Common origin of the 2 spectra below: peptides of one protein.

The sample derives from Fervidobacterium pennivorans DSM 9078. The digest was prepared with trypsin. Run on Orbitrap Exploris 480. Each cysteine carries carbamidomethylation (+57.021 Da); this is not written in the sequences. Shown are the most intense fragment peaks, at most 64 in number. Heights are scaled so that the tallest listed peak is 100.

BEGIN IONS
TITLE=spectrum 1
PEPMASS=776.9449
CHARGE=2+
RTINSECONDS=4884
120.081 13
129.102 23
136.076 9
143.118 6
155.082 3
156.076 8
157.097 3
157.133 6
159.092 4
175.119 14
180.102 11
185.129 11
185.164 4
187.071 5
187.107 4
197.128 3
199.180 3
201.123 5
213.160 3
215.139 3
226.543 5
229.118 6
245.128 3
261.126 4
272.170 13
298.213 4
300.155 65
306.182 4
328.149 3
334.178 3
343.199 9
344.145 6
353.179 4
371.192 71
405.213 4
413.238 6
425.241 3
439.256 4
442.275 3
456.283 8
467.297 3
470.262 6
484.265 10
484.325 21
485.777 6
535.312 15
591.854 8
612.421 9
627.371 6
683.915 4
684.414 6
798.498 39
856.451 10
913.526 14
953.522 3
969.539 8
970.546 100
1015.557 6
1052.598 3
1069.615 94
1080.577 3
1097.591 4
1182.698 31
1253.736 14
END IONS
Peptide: ADLAIVGDWKPIVR - very high, 99%
Peaks accounted for:
175.119: y(1)
484.325: y(4)
612.421: y(5)
798.498: y(6)
913.526: y(7)
970.546: y(8)
485.777: y(8)^2+
1069.615: y(9)
535.312: y(9)^2+
1182.698: y(10)
591.854: y(10)^2+
1253.736: y(11)
627.371: y(11)^2+
683.915: y(12)^2+
187.071: b(2)
300.155: b(3)
371.192: b(4)
467.297: y(4)-NH3
953.522: y(8)-NH3
1052.598: y(9)-NH3
353.179: b(4)-H2O
343.199: a(4)
129.102: VG-CO internal
157.097: VG internal
157.133: LA-CO internal
185.129: LA internal
185.164: IV-CO internal
201.123: DL-CO internal
213.160: IV internal
229.118: DL internal
298.213: LAI internal
413.238: DLAI internal
159.092: immonium W
684.414: y(12)^2+ isotope

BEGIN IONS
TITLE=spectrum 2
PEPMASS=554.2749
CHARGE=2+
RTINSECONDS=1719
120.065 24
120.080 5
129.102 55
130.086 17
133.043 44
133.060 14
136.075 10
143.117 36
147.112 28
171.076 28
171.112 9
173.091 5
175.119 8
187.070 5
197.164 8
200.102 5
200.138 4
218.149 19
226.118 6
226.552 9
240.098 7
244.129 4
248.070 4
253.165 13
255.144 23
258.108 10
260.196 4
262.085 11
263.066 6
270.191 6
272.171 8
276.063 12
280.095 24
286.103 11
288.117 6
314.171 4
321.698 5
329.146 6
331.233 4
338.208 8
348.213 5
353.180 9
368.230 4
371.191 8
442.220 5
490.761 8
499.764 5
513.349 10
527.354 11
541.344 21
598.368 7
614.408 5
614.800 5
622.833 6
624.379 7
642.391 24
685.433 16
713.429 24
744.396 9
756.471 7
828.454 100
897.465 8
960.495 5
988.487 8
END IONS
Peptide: LRTGLTADCT - very high, 99%
Peaks accounted for:
120.065: y(1)
280.095: y(2)
270.191: b(2)
541.344: b(5)
642.391: b(6)
321.698: b(6)^2+
713.429: b(7)
828.454: b(8)
988.487: b(9)
262.085: y(2)-H2O
253.165: b(2)-NH3
624.379: b(6)-H2O
348.213: b(7)-H2O^2+
513.349: a(5)
685.433: a(7)
960.495: a(9)
288.117: TAD internal
133.043: immonium C(cam)

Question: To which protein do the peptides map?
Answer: Electron transfer flavoprotein, alpha subunit (Ferpe_1162, H9UCL8).

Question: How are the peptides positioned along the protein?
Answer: LRTGLTADCT (110-119), ADLAIVGDWKPIVR (303-316).

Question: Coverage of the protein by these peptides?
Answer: That is 24 of 334 residues, so 7%.